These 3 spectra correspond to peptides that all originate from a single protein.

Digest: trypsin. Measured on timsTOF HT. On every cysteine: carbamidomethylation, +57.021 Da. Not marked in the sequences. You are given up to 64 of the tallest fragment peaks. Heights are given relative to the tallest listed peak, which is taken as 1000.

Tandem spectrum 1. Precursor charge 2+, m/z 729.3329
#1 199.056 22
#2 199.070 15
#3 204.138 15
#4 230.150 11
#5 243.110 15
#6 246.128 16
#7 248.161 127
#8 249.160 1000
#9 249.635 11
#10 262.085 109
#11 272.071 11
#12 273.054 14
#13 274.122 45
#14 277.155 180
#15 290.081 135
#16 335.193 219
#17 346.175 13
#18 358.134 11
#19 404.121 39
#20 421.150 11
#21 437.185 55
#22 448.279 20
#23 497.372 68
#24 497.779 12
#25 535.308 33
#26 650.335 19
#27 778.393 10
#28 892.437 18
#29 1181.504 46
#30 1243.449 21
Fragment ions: 248.16 y2, 335.19 y3, 448.28 y4, 535.31 y5, 650.34 y6, 778.39 y7, 892.44 y8, 1181.50 y10, 277.16 b2, 437.19 b3, 230.15 y2-H2O, 249.16 a2, 243.11 internal NQ, 246.13 internal IC-CO, 262.09 internal CE-CO, 272.07 internal CE-H2O, 274.12 internal IC, 290.08 internal CE, 358.13 internal NQD, 404.12 internal CEN
Best match: YICENQDSISTK
Chance of being right: 99%

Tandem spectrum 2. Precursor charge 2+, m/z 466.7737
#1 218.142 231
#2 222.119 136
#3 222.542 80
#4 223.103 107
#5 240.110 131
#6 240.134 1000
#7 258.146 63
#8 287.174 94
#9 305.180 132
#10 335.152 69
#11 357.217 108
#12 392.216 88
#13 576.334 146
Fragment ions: 305.18 y3, 392.22 y4, 576.33 y6, 258.15 b2, 357.22 b3, 287.17 y3-H2O, 240.13 b2-H2O
Best match: EKVLASSAK
Chance of being right: 99%

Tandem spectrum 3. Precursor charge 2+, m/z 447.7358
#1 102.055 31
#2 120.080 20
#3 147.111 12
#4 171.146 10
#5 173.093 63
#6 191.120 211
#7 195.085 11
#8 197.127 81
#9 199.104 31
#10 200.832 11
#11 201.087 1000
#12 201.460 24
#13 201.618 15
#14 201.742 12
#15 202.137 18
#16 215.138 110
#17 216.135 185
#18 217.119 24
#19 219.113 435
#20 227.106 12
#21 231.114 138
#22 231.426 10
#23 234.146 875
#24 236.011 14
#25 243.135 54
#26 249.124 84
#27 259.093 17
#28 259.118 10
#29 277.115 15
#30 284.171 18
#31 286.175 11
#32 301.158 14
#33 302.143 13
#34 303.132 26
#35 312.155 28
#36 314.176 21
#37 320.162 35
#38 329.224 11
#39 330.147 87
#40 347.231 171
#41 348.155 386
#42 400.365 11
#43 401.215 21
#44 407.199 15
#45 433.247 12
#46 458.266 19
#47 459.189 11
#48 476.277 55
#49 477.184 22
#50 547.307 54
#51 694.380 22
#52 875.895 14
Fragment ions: 147.11 y1, 234.15 y2, 347.23 y3, 476.28 y4, 547.31 y5, 694.38 y6, 201.09 b2, 348.16 b3, 216.14 y2-H2O, 217.12 y2-NH3, 329.22 y3-H2O, 458.27 y4-H2O, 330.15 b3-H2O, 173.09 a2, 320.16 a3, 191.12 internal FA-CO, 215.14 internal EI-CO, 219.11 internal FA, 243.14 internal EI, 102.06 Imm-E, 120.08 Imm-F
Best match: AEFAEISK
Chance of being right: 90%

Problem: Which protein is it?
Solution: Albumin (ALB, P49064, Felis catus).

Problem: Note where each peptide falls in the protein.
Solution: EKVLASSAK (211-219), AEFAEISK (250-257), YICENQDSISTK (287-298).

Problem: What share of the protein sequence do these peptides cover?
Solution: covered=29; length=608 residues; coverage=5%